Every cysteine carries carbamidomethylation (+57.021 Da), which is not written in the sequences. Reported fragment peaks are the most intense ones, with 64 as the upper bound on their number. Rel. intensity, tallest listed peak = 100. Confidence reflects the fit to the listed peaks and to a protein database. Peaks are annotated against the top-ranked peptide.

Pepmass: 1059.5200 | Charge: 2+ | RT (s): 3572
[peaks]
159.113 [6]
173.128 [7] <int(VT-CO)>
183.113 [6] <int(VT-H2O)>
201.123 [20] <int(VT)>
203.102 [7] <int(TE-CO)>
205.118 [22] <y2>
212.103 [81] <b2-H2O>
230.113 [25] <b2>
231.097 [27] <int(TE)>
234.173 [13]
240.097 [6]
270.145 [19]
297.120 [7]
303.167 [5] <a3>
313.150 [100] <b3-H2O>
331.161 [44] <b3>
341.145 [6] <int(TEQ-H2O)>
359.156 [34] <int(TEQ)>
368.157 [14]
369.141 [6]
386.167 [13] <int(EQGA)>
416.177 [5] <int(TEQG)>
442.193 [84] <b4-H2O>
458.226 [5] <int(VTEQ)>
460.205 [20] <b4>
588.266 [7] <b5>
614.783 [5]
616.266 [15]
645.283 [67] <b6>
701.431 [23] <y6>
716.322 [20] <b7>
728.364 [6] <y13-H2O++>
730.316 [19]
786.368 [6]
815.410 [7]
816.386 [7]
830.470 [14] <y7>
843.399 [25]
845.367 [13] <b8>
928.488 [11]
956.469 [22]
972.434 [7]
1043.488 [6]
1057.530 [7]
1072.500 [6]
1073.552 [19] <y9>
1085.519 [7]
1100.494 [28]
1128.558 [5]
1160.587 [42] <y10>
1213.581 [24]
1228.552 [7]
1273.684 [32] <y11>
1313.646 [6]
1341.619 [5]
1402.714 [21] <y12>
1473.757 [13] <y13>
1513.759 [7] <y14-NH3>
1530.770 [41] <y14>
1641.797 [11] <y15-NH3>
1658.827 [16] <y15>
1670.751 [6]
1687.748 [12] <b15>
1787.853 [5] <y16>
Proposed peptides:
  (+43.01)-SVTEQGAELSNEERNLLSV	confident, 99%
Matched intensity: 74%

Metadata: Taxon: Homo sapiens. Conditions of this sample: material: lung tissue; clinical group: lung squamous cell carcinoma tumor; method: label-free LC-MS/MS, Q Exactive, basic reversed-phase fractionation; fraction: bRPLC fraction 06. The spectra were recorded with HCD fragmentation.